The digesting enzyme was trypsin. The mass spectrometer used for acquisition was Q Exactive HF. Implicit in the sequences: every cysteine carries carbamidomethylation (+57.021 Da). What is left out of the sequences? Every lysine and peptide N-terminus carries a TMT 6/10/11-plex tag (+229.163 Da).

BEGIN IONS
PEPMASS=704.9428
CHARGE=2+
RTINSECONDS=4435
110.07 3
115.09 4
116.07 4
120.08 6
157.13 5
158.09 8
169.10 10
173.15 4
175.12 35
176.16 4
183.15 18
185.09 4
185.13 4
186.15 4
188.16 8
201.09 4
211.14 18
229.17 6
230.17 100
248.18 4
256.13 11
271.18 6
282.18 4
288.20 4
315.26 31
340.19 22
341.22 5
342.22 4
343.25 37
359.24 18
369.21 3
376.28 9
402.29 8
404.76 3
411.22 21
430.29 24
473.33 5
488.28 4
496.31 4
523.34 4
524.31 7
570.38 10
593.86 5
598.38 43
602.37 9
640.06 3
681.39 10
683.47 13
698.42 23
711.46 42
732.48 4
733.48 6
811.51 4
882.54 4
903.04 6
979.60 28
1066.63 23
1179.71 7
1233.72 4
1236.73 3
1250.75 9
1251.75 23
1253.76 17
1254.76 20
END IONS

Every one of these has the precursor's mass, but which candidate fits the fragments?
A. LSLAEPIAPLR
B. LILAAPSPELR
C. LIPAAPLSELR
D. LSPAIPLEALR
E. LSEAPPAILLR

Option: D; peptide: LSPAIPLEALR. Matches among the b and y ions: 6 for A, 4 for B, 4 for C, 13 for D and 6 for E.

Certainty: 0.99
Peak annotations:
cleaved tag	230.17
b4	598.38
b5	711.46
b1	343.25
y1	175.12
a1	315.26
y9	979.60
b2	430.29
y10	1066.63
y6	698.42
internal PLE	340.19
internal PLEA	411.22
y3	359.24
internal IP-28	183.15
internal IP	211.14
a5	683.47
internal SPA	256.13
internal PA	169.10
a4	570.38
y6-17	681.39
a2	402.29
y1-17	158.09
internal PLEAL	524.31
y2-17	271.18
internal AI-28	157.13
internal PAI	282.18
internal AI	185.13
y3-17	342.22
y8	882.54
internal SP	185.09
y7	811.51
internal EA	201.09
y4	488.28
y2	288.20
internal SPAI	369.21